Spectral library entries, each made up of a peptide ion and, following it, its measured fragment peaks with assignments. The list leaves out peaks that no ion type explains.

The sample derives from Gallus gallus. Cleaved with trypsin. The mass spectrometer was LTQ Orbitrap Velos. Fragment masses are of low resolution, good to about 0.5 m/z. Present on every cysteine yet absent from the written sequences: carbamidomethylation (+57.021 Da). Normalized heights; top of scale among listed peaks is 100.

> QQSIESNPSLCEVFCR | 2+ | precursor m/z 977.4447
1) 439.3 : 4 = b4-H2O
2) 440.2 : 6 = b4-NH3
3) 482.2 : 12 = y3
4) 483.2 : 4 = y3 isotope
5) 568.3 : 7 = b5-H2O
6) 581.3 : 6 = y4
7) 673.5 : 4 = b6
8) 710.4 : 10 = y5
9) 769.4 : 14 = b7-H2O
10) 787.5 : 4 = b7
11) 870.4 : 30 = y6
12) 871.4 : 14 = y6 isotope
13) 983.5 : 4 = y7
14) 1070.5 : 6 = y8
15) 1149.6 : 6 = y9-H2O
16) 1150.6 : 5 = y9-H2O isotope
17) 1167.5 : 100 = y9
18) 1168.5 : 71 = y9 isotope
19) 1216.6 : 4 = a11
20) 1281.5 : 16 = y10
21) 1356.5 : 4 = b12-NH3
22) 1368.6 : 24 = y11
23) 1472.6 : 4 = b13
24) 1479.7 : 5 = y12-H2O
25) 1480.7 : 4 = y12-H2O isotope
26) 1497.6 : 21 = y12
27) 1498.7 : 14 = y12 isotope
28) 1697.7 : 7 = y14
29) 1698.9 : 7 = y14 isotope
Assignment confidence: 0.99

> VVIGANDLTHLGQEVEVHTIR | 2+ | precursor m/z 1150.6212
1) 526.3 : 22 = y4
2) 625.4 : 26 = y5
3) 626.5 : 9 = y5 isotope
4) 754.5 : 15 = y6 or a8
5) 853.6 : 17 = y7
6) 854.5 : 11 = y7 isotope
7) 874.3 : 10 = y15(2+)
8) 964.6 : 8 = y8-H2O
9) 966.8 : 8 = y17(2+)
10) 982.6 : 19 = y8
11) 983.6 : 10 = y8 isotope
12) 992.5 : 9 = a10
13) 995.3 : 35 = y18(2+)
14) 1003.6 : 20 = b10-NH3
15) 1020.5 : 23 = b10
16) 1021.6 : 15 = b10 isotope
17) 1052.0 : 58 = y19(2+)
18) 1110.7 : 20 = y9
19) 1111.8 : 16 = y9 isotope
20) 1115.7 : 9 = b11-H2O
21) 1167.6 : 100 = y10
22) 1168.6 : 81 = y10 isotope
23) 1190.7 : 8 = b12
24) 1280.7 : 45 = y11
25) 1318.8 : 8 = b13
26) 1417.7 : 54 = y12
27) 1418.7 : 60 = y12 isotope
28) 1447.8 : 9 = b14
29) 1500.8 : 7 = y13-H2O
30) 1518.8 : 51 = y13
31) 1519.8 : 43 = y13 isotope
32) 1631.9 : 24 = y14
33) 1633.0 : 14 = y14 isotope
34) 1675.9 : 13 = b16
35) 1775.0 : 15 = b17
Assignment confidence: 0.99

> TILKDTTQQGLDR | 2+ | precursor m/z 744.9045
1) 460.4 : 12 = y4
2) 553.4 : 6 = b5-H2O
3) 571.4 : 15 = b5
4) 581.5 : 42 = y10(2+)
5) 588.4 : 10 = y5
6) 589.5 : 4 = y5 isotope
7) 629.1 : 17 = y11-H2O(2+)
8) 638.1 : 90 = y11(2+)
9) 672.5 : 6 = b6
10) 694.5 : 6 = y12(2+)
11) 716.5 : 17 = y6
12) 817.5 : 23 = y7
13) 818.6 : 6 = y7 isotope
14) 901.6 : 8 = b8
15) 918.5 : 53 = y8
16) 919.5 : 21 = y8 isotope
17) 1015.5 : 9 = y9-H2O
18) 1033.5 : 100 = y9
19) 1034.5 : 58 = y9 isotope
20) 1068.7 : 4 = b10-H2O
21) 1161.7 : 19 = y10
22) 1162.6 : 9 = y10 isotope
23) 1274.7 : 13 = y11
24) 1275.7 : 8 = y11 isotope
25) 1314.8 : 6 = b12
26) 1315.7 : 4 = b12 isotope
Assignment confidence: 0.99